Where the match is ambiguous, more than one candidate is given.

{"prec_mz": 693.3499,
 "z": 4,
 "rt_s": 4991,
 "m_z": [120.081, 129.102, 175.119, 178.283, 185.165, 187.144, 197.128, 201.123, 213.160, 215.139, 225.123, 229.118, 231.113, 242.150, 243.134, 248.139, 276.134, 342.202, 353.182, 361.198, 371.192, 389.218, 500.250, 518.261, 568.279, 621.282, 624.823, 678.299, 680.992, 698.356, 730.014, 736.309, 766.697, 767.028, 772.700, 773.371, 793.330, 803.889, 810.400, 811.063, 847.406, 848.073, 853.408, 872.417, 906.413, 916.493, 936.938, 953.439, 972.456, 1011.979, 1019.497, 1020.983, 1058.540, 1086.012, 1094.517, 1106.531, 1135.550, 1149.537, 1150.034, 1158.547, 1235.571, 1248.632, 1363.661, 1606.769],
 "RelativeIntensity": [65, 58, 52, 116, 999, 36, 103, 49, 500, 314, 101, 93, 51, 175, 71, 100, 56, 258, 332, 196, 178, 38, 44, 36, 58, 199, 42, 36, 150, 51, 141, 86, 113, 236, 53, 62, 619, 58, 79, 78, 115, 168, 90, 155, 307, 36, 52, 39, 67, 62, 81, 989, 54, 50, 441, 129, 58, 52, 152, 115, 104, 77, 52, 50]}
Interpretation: LVEIQFPAEHGWKESLLGDMEWR [high]
Modified residues: none; Mass error: +4.3 ppm; Matched intensity: 83%; From protein: E3 ubiquitin-protein ligase RNF213 (RNF213, Q63HN8); Position in protein: 942-964; Residues the ladder does not order: L1-V2, G11-W12, M20-E21
Annotation:
- 120.081: Imm-F
- 175.119: y1
- 185.165: a2
- 201.123: int. SL
- 213.160: b2
- 215.139: int. EI-CO
- 225.123: int. EI-H2O
- 229.118: int. VE
- 242.150: int. IQ
- 243.134: int. EI
- 248.139: int. QF-CO
- 276.134: int. QF
- 342.202: b3
- 353.182: int. EIQ-H2O
- 361.198: y2
- 371.192: int. EIQ
- 389.218: int. IQF
- 518.261: int. EIQF
- 621.282: y4
- 678.299: int. PAEHGW
- 680.992: y17+++
- 730.014: y18+++
- 736.309: y5
- 772.700: y19+++
- 793.330: y6
- 803.889: y13++
- 810.400: y20+++
- 853.408: y21+++
- 872.417: y14++
- 906.413: y7
- 936.938: y15++
- 972.456: y16++
- 1011.979: y17-H2O++
- 1019.497: y8
- 1020.983: y17++
- 1086.012: y18-NH3++
- 1094.517: y18++
- 1106.531: y9
- 1149.537: y19-H2O++
- 1150.034: y19-NH3++
- 1158.547: y19++
- 1235.571: y10
- 1363.661: y11
- 1606.769: y13

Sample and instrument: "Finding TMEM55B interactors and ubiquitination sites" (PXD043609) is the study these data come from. Sample organism: Homo sapiens. Sample conditions: strain: U2OS; material: cells; genotype: overexpression of TMEM55B-GFP; extract: GFP immunoprecipitation, gel bands. Digestion of the proteins employed trypsin. Which instrument and fragmentation? Orbitrap Fusion Lumos and HCD.